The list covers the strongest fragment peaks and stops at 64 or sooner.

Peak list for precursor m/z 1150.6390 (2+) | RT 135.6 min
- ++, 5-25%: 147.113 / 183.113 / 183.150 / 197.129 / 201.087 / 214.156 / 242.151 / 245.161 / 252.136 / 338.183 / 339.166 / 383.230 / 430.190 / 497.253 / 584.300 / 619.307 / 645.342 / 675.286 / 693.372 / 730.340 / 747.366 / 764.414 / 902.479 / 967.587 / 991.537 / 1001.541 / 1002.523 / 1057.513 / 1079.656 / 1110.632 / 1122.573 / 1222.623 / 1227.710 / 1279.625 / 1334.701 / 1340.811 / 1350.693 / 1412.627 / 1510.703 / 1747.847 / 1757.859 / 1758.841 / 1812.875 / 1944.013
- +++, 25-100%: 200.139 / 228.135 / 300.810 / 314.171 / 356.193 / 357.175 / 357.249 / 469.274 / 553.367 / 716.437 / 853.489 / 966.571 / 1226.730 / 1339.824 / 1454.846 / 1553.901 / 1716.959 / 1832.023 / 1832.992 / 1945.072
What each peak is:
- 147.113: y1
- 357.249: y3
- 553.367: y5
- 716.437: y6
- 853.489: y7
- 966.571: y8
- 1079.656: y9
- 1226.730: y10
- 1339.824: y11
- 1454.846: y12
- 1553.901: y13
- 1716.959: y14
- 1832.023: y15
- 1945.072: y16
- 228.135: b2
- 356.193: b3
- 469.274: b4
- 584.300: b5
- 747.366: b6
- 1334.701: b11
- 1944.013: b16
- 338.183: b3-H2O
- 339.166: b3-NH3
- 730.340: b6-NH3
- 1057.513: b9-NH3
- 200.139: a2
- 197.129: internal PV
- 214.156: internal LQ-CO
- 242.151: internal LQ
- 357.175: internal QLD
- 497.253: internal HYPV
Proposed sequence: NLQLDYVDLFLIHYPVPIK
Reliability: 99%
Formula: C112H170N24O28
Calculated mass: 2299.2616 Da
Precursor error: +0.8 ppm
Explained intensity: 68%
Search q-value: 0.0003
Observed mass: 2299.263 Da

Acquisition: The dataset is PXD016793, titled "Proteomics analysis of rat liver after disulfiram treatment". This sample is of Rattus norvegicus origin. Conditions of this sample: strain: Sprague-Dawley; material: liver; treatment: none (standard diet alone); dose: 0 mg/kg body weight; medium: standard diet; time: 12 weeks. For digestion, trypsin was used. MS/MS on Q Exactive, fragmentation by HCD.